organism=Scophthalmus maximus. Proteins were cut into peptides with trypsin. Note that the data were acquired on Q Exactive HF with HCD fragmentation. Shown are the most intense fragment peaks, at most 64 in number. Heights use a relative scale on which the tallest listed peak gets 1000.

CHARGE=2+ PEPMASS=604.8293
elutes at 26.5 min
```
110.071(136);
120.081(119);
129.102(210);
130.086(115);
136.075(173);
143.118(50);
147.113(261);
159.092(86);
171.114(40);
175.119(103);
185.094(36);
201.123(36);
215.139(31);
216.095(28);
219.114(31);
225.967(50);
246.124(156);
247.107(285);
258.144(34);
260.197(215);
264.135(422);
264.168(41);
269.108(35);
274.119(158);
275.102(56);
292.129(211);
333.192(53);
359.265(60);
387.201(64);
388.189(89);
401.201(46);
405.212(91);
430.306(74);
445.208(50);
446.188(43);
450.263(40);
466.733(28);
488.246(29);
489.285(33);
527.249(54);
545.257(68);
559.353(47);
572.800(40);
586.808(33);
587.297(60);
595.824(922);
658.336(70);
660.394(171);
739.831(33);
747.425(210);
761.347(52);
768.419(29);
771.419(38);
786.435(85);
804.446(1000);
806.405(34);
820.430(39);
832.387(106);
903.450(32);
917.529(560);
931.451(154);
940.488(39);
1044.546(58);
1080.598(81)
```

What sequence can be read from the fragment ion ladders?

With m/z 604.8293 and charge 2+, the precursor has a neutral mass of 1207.644 Da.

y ions read from the C-terminal end; the starting point is water plus a proton (19.018):
y1 147.113: +128.095 = K
y2 260.197: +113.084 = L/I
y3 359.265: +99.068 = V
y4 430.306: +71.041 = A
y6 660.394: +230.088 = possibly E + T
y7 747.425: +87.031 = S
y8 804.446: +57.021 = G
y9 917.529: +113.083 = L/I
y10 1080.598: +163.069 = Y
Difference between MH+ and the last y ion: 128.05 = Q

b series, read from the N-terminus, beginning at a proton (1.007):
b2 292.129: +291.122 = possibly Q + Y
b3 405.212: +113.083 = L/I

The steps fix QYLGS[230.088 Da]AVLK, where a mass stands for residues that they leave open. L is written for L/I.

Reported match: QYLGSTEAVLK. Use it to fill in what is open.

Gap 230.088 -> TE (230.090)
Its calculated mass is 1207.645 Da, and the precursor gives 1207.644.

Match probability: 99%
Peak assignments: {"147.113": "y1", "260.197": "y2", "359.265": "y3", "430.306": "y4", "660.394": "y6", "747.425": "y7", "804.446": "y8", "917.529": "y9", "1080.598": "y10", "292.129": "b2", "405.212": "b3", "129.102": "y1-H2O", "130.086": "y1-NH3", "786.435": "y8-H2O", "450.263": "y9-H2O 2+", "274.119": "b2-H2O", "275.102": "b2-NH3", "387.201": "b3-H2O", "388.189": "b3-NH3", "445.208": "b4-NH3", "761.347": "b7-H2O", "832.387": "b8-H2O", "931.451": "b9-H2O", "1044.546": "b10-H2O", "264.135": "a2", "595.824": "parent-H2O 2+", "143.118": "internal-LG-CO", "171.114": "internal-LG", "258.144": "internal-LGS", "401.201": "internal-TEAV", "136.075": "Imm-Y"}